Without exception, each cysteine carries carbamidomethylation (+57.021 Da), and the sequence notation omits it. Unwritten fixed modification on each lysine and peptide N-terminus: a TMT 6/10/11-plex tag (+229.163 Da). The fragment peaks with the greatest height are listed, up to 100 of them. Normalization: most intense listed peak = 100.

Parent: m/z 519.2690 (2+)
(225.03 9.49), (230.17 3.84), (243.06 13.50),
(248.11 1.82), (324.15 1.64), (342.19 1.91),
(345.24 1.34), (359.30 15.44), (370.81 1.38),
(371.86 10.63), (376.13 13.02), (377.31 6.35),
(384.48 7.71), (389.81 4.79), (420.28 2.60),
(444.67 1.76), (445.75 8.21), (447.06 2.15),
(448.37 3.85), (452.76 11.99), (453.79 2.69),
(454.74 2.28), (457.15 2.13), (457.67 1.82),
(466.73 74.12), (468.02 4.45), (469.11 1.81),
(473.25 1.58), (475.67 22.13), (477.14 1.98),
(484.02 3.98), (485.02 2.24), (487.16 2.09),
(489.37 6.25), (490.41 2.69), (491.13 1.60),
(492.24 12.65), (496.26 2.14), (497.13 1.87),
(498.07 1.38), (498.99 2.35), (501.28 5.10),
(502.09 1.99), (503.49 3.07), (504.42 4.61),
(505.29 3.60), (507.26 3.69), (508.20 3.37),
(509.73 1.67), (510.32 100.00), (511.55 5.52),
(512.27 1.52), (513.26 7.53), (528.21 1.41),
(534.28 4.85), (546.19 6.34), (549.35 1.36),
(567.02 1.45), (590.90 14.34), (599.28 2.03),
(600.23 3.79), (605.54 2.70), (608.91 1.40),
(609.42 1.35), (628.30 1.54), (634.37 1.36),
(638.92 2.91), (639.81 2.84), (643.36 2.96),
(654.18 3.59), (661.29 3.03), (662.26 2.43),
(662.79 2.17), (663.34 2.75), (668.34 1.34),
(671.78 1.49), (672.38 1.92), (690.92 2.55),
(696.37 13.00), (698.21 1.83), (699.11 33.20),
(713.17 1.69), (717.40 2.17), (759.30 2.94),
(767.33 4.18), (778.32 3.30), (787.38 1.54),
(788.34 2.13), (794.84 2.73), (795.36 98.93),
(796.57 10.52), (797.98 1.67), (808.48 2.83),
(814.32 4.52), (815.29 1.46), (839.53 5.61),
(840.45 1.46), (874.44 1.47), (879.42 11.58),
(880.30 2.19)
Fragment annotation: y2 = 243.06; y5 = 546.19; y6 = 661.29; b2 = 492.24; b4 = 696.37; b5 = 795.36; b6^2 = 466.73; y2-H2O = 225.03; p-H2O^2 = 510.32
Sequences that fit:
  FDGFVHS (99%)
Mods: only the fixed ones
Elemental formula: C46[13C]4H69N10[15N]O13
Monoisotopic mass: 1036.5181 Da
Precursor mass error: +5.2 ppm
Explained intensity: 47%
Backbone bonds with an ion: 5 of 6
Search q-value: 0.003
Neutral mass: 1036.523 Da
Peptide ends: one end was not made by the enzyme
Order taken from the database: G3-F4

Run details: Species of origin: Escherichia coli. Conditions of this sample: strain: DH5-alpha; material: cell lysate digest; medium: LB broth. Protease used: trypsin. The fragmentation method was CID, and the measurements were made on Orbitrap Fusion. Fragment tolerance: 0.5 m/z.